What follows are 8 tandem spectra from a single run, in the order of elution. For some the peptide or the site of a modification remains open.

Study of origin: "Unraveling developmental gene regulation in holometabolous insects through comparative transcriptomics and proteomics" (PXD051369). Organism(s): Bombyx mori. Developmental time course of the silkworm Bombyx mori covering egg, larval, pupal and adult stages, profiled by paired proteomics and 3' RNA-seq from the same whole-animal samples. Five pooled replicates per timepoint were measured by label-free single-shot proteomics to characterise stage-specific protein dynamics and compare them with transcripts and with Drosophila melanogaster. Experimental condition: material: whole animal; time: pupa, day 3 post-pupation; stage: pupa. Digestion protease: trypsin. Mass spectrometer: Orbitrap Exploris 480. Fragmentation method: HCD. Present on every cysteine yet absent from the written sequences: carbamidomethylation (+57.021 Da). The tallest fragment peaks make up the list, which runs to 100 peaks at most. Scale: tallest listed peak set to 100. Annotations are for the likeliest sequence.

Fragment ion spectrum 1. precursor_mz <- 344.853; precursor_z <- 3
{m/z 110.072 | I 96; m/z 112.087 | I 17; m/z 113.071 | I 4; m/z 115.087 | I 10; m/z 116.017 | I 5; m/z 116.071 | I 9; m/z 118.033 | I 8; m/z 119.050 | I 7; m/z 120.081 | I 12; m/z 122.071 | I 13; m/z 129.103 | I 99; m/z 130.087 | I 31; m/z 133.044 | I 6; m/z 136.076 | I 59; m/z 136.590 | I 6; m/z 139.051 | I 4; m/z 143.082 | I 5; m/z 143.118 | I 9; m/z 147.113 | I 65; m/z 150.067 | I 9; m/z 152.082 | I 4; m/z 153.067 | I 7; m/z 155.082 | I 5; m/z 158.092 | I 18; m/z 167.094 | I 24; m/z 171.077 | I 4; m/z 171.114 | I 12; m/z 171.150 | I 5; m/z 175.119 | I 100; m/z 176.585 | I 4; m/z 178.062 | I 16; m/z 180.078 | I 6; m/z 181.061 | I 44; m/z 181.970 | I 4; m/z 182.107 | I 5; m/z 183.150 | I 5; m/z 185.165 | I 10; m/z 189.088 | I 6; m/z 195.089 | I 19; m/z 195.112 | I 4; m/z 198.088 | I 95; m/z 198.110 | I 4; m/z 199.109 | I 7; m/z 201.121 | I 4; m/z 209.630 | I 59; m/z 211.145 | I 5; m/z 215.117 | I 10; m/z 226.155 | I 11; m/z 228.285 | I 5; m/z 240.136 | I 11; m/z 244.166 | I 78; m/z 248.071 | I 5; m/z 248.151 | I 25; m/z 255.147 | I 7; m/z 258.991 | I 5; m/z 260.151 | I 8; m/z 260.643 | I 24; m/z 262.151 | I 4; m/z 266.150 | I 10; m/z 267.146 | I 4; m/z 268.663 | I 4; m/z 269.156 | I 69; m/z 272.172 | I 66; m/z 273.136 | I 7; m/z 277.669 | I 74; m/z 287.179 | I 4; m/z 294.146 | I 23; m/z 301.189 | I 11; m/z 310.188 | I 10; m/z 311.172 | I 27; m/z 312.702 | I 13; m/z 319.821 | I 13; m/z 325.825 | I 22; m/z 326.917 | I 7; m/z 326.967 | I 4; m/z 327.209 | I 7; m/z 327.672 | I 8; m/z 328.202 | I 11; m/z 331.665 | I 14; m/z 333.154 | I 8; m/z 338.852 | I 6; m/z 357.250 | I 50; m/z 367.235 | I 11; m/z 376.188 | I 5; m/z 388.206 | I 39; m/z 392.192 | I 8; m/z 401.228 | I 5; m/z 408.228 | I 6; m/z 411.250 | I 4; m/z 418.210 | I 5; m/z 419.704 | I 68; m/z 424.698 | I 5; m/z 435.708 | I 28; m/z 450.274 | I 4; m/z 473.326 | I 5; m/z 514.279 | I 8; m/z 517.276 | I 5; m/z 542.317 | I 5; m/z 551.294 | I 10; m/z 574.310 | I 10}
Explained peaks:
* 175.119 = y(1)
* 209.630 = y(3)^2
* 267.146 = y(4)^2
* 331.665 = y(5)^2
* 388.206 = y(6)^2
* 158.092 = y(1)-NH3
* 401.228 = y(3)-NH3
* 240.136 = b(2)-H2O
* 338.852 = prec-H2O^3
* 112.087 = imm(R-NH3)
Candidates, best first:
1) EKLEDSRR (prob. 0.75)
Precursor neutral mass: 1031.537 Da

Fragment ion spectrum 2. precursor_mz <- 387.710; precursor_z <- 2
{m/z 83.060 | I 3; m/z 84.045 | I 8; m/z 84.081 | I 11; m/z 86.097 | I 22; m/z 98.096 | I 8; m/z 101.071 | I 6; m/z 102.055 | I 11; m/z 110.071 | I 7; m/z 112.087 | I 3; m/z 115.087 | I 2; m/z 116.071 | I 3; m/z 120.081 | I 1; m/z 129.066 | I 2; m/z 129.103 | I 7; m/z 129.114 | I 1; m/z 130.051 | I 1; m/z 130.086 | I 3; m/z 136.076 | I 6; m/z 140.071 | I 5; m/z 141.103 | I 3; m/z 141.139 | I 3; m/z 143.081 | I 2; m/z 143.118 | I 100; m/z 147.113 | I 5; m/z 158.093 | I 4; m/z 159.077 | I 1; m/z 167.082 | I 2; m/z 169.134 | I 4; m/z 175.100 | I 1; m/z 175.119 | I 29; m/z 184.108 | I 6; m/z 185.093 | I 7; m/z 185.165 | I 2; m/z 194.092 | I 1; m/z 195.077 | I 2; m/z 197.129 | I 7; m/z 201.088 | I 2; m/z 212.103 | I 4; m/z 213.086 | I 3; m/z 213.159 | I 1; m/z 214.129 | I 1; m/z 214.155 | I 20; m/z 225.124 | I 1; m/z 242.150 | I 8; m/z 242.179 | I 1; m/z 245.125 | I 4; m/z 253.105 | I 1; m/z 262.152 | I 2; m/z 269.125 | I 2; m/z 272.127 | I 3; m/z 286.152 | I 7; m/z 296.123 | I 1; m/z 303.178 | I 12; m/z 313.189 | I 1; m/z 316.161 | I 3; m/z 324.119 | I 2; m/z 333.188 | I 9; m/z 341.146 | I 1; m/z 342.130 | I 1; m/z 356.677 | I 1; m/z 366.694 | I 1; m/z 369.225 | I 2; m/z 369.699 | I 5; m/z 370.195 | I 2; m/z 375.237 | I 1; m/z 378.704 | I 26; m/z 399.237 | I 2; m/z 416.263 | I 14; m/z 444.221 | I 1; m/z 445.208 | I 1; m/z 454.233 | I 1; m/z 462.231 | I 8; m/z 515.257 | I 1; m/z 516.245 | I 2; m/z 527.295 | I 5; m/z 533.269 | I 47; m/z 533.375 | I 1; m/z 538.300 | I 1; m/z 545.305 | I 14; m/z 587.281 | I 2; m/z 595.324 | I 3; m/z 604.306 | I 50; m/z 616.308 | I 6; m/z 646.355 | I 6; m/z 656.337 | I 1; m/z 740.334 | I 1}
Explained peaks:
* 175.119 = y(1)
* 462.231 = y(4)
* 533.269 = y(5)
* 604.306 = y(6)
* 242.150 = b(3)
* 313.189 = b(4)
* 158.093 = y(1)-NH3
* 286.152 = y(2)-H2O
* 444.221 = y(4)-H2O
* 445.208 = y(4)-NH3
* 515.257 = y(5)-H2O
* 516.245 = y(5)-NH3
* 587.281 = y(6)-NH3
* 143.118 = a(2)
* 214.155 = a(3)
* 378.704 = prec-H2O^2
* 115.087 = internal AA-CO
* 143.081 = internal AA
* 159.077 = internal AS
* 201.088 = internal AE
* 84.045 = imm(E-H2O)
* 102.055 = imm(E)
* 112.087 = imm(R-NH3)
* 129.114 = imm(R)
Candidates, best first:
1) AVAASAER (prob. 0.40)
2) LQAATDR (prob. 0.10)
Precursor neutral mass: 773.405 Da

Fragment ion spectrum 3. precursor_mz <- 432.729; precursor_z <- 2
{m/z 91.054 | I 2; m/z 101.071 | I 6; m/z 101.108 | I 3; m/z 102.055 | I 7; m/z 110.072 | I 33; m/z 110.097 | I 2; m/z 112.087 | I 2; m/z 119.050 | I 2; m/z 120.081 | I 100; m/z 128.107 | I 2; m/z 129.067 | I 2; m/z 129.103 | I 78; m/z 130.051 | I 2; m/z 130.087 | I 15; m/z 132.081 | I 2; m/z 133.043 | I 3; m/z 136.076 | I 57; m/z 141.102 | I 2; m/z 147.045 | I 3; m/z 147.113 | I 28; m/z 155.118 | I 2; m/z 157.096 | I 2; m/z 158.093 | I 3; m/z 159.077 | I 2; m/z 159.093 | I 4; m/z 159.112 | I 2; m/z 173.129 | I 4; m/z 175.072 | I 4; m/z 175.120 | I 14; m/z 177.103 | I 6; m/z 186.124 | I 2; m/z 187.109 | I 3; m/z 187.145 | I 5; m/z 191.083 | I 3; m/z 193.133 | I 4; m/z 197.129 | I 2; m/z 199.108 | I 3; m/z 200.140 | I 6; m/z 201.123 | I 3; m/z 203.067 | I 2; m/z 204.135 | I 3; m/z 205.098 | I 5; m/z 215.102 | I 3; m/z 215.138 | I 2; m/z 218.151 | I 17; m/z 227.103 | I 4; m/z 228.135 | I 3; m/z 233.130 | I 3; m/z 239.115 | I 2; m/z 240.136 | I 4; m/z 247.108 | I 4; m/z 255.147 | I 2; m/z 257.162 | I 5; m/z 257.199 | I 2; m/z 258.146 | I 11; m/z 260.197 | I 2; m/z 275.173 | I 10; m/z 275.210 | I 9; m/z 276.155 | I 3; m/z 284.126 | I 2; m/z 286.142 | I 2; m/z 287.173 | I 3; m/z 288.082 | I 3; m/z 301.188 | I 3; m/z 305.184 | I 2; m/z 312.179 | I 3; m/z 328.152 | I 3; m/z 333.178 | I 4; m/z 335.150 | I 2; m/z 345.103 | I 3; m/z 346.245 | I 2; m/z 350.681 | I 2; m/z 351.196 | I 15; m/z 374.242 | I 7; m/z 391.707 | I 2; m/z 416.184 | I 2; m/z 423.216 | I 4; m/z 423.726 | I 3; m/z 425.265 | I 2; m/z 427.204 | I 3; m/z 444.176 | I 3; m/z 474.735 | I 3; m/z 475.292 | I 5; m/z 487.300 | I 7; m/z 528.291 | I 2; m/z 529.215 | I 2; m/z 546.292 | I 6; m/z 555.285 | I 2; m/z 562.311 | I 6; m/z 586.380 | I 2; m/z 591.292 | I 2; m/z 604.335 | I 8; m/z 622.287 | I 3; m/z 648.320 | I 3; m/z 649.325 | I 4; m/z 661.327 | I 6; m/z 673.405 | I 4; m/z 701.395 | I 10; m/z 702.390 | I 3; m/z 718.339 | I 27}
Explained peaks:
* 147.113 = y(1)
* 275.173 = y(2)
* 374.242 = y(3)
* 475.292 = y(4)
* 604.335 = y(5)
* 701.395 = y(6)
* 351.196 = y(6)^2
* 718.339 = b(6)
* 129.103 = y(1)-H2O
* 130.087 = y(1)-NH3
* 257.162 = y(2)-H2O
* 258.146 = y(2)-NH3
* 233.130 = a(2)
* 423.726 = prec-H2O^2
* 328.152 = internal PET
* 101.071 = imm(Q)
* 101.108 = imm(K)
* 102.055 = imm(E)
* 136.076 = imm(Y)
Candidates, best first:
1) YPETVQK (prob. 0.98)
Molecular formula: C39H61N9O13 | Backbone bonds with an ion: 6 of 6 | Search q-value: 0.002 | Source protein: AB hydrolase-1 domain-containing protein (100846980, A0A8R2GF26) | Precursor neutral mass: 863.443 Da

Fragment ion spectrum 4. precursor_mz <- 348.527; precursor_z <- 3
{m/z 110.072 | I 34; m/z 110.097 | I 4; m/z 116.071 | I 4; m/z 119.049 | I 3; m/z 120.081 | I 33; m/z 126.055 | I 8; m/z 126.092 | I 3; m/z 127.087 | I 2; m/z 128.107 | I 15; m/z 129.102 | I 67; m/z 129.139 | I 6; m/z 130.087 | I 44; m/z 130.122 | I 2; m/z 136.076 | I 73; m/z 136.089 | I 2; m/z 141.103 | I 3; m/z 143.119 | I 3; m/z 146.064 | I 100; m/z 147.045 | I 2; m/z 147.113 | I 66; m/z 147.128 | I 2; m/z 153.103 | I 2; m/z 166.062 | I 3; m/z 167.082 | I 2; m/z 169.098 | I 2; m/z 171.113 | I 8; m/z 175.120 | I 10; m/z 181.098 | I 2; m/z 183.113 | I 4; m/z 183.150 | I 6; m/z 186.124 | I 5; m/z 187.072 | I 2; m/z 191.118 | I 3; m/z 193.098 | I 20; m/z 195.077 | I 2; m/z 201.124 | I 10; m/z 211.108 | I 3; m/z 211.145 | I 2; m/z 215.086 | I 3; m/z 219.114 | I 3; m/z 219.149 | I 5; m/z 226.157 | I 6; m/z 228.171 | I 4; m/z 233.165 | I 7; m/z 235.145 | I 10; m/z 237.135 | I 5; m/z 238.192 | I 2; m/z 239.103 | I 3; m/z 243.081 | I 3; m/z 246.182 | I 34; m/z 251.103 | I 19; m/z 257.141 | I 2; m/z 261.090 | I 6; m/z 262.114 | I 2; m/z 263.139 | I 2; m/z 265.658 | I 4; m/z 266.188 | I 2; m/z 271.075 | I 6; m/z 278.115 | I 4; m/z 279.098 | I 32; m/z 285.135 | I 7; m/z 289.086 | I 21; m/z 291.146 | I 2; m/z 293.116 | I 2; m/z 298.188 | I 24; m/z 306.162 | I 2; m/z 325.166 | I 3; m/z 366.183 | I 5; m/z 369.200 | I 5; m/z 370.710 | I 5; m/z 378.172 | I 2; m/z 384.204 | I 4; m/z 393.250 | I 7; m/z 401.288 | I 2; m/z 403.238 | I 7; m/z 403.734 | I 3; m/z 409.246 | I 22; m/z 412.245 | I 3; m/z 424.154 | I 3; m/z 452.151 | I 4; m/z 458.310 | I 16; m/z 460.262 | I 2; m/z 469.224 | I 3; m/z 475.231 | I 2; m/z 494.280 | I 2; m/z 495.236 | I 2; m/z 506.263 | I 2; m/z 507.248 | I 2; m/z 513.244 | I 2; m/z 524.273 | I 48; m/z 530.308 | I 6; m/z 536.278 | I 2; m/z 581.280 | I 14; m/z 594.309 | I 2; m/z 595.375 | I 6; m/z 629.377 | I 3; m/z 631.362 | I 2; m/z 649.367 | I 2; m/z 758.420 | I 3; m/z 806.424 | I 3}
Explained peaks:
* 175.120 = y(1)
* 401.288 = y(3)
* 458.310 = y(4)
* 595.375 = y(5)
* 298.188 = y(5)^2
* 412.245 = y(7)^2
* 403.238 = y(7)-H2O^2
* 403.734 = y(7)-NH3^2
* 193.098 = a(2)
* 110.072 = imm(H)
* 136.076 = imm(Y)
Candidates, best first:
1) GYEVHGILR (prob. 0.45)
Precursor neutral mass: 1042.559 Da

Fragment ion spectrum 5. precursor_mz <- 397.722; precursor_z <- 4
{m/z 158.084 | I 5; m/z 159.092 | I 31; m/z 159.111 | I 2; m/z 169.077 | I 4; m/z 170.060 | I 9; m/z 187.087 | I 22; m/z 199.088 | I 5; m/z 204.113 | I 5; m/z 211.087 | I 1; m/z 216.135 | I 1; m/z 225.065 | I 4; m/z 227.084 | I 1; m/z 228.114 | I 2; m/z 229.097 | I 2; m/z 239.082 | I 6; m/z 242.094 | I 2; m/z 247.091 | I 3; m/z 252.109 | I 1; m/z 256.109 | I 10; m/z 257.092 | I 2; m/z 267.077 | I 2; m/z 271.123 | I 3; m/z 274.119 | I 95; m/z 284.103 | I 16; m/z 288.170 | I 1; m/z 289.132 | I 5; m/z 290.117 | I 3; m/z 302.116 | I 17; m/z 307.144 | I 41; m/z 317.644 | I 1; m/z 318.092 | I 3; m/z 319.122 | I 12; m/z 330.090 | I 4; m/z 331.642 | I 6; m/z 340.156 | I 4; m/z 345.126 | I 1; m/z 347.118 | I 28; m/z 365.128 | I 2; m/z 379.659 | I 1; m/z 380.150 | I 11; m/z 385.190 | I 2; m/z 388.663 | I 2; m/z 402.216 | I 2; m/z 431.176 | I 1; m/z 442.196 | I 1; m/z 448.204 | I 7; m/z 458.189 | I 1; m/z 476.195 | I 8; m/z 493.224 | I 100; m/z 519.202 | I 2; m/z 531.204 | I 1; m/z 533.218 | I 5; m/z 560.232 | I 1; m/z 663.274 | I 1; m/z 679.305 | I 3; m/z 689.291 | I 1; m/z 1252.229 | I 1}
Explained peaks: none made
Candidates, best first: unidentified
Precursor neutral mass: 1586.859 Da

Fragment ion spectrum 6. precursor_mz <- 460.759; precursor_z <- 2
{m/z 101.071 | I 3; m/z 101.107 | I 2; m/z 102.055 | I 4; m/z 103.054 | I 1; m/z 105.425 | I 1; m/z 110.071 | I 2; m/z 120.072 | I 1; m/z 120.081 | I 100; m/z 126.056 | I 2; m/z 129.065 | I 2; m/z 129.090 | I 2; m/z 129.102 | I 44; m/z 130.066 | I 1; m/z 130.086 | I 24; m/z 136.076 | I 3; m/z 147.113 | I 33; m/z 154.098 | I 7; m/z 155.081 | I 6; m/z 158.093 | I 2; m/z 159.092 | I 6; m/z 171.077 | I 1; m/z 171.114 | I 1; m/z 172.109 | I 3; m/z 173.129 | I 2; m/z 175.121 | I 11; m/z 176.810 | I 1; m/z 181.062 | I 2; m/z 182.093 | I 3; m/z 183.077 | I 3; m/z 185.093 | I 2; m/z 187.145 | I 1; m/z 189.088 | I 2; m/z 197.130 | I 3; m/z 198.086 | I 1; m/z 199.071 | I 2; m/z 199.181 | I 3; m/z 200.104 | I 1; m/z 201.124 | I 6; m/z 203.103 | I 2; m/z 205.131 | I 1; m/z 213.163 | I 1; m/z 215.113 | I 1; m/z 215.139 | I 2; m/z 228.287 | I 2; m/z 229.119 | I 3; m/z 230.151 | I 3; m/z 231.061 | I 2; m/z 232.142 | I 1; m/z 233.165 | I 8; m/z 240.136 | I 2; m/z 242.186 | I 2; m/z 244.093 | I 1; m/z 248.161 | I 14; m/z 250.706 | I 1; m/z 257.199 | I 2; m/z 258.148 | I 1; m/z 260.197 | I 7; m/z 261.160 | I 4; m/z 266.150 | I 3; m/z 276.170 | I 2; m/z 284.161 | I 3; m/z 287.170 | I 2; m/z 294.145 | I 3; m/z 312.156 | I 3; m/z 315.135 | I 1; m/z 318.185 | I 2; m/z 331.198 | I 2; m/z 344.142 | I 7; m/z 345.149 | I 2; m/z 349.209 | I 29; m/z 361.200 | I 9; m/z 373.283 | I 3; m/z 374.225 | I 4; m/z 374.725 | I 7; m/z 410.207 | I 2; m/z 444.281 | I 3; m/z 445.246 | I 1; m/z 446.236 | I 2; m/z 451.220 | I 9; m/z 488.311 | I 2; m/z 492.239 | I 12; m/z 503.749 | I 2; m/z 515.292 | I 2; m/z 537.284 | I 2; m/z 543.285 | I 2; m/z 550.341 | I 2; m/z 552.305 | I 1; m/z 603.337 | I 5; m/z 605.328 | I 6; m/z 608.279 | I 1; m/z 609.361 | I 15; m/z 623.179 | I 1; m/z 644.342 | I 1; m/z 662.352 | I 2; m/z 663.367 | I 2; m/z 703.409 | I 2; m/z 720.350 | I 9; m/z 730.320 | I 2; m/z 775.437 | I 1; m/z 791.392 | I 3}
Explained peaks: none made
Candidates, best first: none found
Precursor neutral mass: 919.503 Da
A peptide near this m/z would explain some peaks: FKKEEIDDLLK, charge 3, m/z 459.93; its peaks: y(1) 147.113, y(2) 260.197, b(2) 276.170, y(3) 373.283, y(4) 488.311, y(5) 603.337, b(5) 662.352, b(6) 775.437

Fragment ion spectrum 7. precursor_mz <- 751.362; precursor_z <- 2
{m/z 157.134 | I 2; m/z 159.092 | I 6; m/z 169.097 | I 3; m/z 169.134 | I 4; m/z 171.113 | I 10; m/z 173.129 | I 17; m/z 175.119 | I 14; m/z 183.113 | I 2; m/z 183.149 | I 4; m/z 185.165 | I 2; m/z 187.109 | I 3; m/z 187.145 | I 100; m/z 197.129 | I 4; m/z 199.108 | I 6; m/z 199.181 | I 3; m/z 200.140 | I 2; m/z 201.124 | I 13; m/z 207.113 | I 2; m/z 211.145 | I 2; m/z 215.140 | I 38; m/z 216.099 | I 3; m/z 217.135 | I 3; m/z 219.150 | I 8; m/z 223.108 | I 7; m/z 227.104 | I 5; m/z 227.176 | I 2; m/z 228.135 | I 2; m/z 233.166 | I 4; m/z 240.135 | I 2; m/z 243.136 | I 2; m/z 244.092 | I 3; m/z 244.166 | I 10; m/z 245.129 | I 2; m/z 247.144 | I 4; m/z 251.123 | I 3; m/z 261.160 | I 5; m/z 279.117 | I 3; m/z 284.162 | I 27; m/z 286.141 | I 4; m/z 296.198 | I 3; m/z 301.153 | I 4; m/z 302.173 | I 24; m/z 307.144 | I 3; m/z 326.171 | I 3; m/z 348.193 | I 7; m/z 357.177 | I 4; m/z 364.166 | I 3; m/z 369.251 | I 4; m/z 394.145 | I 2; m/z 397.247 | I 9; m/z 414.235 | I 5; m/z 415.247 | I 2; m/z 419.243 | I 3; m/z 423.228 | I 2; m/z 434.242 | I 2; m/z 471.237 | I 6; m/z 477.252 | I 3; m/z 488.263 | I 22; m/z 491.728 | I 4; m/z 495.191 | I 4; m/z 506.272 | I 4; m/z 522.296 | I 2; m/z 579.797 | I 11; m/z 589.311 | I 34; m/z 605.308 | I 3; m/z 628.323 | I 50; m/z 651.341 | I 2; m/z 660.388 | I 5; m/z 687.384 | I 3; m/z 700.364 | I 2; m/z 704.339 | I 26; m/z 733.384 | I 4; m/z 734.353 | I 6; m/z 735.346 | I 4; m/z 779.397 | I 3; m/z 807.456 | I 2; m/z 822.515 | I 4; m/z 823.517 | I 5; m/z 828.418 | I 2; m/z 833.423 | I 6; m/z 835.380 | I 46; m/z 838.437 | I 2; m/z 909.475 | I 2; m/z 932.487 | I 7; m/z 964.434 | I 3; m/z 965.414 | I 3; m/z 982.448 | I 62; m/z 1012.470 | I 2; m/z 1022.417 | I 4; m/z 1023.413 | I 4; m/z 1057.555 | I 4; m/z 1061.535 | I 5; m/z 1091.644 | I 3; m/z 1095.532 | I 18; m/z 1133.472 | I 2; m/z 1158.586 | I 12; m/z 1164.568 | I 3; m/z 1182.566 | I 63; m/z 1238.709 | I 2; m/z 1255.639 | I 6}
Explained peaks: none made
Candidates, best first: unassigned
Precursor neutral mass: 1500.709 Da
A peptide near this m/z would explain some peaks: VFPPEVVEQLGCK, charge 2, m/z 751.40; its peaks: b(2) 247.144, y(2) 307.144, y(3) 364.166, y(4) 477.252, y(5) 605.308, y(6) 734.353, y(7) 833.423, y(8) 932.487, y(9) 1061.535, y(10) 1158.586, y(11) 1255.639

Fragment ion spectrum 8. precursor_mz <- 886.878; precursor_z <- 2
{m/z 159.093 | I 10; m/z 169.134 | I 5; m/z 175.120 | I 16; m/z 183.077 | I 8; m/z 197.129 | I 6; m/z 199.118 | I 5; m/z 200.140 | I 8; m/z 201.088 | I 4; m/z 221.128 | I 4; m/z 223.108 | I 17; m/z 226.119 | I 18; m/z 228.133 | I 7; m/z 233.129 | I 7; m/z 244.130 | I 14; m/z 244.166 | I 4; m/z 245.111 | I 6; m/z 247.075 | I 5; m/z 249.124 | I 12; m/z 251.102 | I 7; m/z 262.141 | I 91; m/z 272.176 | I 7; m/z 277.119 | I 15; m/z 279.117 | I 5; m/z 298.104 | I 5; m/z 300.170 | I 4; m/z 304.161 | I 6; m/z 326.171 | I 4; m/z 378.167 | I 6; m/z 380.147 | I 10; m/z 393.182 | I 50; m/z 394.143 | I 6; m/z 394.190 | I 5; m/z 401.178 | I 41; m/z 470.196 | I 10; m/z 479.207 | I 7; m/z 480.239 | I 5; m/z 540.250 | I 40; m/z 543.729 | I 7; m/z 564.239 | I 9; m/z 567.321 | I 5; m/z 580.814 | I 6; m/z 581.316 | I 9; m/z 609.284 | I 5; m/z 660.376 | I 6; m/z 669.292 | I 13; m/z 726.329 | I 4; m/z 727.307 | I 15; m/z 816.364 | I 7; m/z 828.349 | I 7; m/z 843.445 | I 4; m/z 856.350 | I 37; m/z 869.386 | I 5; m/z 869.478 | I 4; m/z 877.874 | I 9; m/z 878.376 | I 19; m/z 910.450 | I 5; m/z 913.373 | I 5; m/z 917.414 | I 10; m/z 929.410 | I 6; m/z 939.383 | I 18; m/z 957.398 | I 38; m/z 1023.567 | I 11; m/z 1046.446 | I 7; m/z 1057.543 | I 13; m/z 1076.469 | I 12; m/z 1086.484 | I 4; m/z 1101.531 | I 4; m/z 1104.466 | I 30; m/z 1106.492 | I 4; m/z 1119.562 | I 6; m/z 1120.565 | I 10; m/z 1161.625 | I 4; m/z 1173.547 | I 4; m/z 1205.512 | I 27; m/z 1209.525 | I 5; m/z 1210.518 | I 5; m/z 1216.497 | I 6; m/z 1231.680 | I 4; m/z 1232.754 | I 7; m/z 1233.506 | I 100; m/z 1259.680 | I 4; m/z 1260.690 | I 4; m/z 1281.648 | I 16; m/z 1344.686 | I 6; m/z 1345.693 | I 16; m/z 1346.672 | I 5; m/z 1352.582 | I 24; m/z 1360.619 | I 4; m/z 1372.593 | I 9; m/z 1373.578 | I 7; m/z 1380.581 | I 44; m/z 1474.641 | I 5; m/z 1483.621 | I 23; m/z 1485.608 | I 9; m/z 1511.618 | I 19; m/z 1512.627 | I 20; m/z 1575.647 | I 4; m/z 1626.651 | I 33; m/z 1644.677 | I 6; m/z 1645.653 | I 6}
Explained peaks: none made
Candidates, best first: no peptide assigned
Precursor neutral mass: 1771.741 Da